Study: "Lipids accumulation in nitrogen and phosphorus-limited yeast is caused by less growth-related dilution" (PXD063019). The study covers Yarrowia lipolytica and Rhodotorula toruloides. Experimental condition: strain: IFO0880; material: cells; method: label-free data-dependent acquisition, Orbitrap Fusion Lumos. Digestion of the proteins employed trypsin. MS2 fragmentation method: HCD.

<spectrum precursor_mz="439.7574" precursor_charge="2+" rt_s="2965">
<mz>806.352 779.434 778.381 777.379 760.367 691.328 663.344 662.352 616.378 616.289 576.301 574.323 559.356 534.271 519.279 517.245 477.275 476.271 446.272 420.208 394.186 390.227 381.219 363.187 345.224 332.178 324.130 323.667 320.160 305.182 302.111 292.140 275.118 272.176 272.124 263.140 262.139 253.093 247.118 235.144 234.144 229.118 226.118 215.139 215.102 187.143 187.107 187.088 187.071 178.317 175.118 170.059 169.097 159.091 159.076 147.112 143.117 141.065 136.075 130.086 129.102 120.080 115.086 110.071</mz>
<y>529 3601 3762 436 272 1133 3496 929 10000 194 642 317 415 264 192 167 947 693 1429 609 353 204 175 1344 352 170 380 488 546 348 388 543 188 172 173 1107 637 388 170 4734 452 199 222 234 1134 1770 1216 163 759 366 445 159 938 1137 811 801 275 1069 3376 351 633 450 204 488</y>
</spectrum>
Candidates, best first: {"VYGLTGLR": "99%"}
Mods: none; Formula: C40H67N11O11; Monoisotopic mass: 877.5022 Da; Neutral mass: 877.500 Da; Stretches of unproven order: G6-L7
Matched peaks: 136.075 (immonium Y), 141.065 (int. TG-H2O), 159.076 (int. TG), 175.118 (y1), 187.143 (int. LT-CO), 215.139 (int. LT), 235.144 (a2), 263.140 (b2), 320.160 (b3), 345.224 (y3), 381.219 (y7-H2O²⁺), 390.227 (y7²⁺), 446.272 (y4), 559.356 (y5), 616.378 (y6), 779.434 (y7)
Likely co-fragmented peptide: VDWLTDK (2+, m/z 438.73): 147.112 (y1), 215.102 (b2), 262.139 (y2), 363.187 (y3), 476.271 (y4), 662.352 (y5), 777.379 (y6)